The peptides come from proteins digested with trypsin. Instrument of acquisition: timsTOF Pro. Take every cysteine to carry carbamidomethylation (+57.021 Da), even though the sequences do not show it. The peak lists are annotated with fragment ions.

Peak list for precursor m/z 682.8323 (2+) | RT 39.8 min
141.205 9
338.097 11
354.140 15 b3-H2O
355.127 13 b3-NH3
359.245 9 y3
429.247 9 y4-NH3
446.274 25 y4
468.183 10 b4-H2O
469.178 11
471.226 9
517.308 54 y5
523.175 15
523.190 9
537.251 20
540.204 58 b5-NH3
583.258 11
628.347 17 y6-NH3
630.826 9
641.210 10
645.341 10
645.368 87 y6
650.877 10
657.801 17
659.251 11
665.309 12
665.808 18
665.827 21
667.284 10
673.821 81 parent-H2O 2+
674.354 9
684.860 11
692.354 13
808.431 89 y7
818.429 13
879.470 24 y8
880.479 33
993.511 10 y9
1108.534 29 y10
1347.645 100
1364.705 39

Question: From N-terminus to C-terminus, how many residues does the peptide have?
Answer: 12 residues in total.

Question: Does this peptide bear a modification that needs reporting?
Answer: Nope.

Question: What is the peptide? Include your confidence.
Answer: QQDNAYQASLAR [confident]

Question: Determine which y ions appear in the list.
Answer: y3, y4, y5, y6, y7, y8, y9 and y10.

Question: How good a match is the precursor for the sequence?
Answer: The calculated m/z equals 682.8313; accordingly, the error equals +1.5 ppm.

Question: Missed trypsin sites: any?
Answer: Missed sites: 0.

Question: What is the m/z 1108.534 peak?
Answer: m/z: 1108.534 | Ion: y10 | Description: the last 10 residues (DNAYQASLAR), charge 1+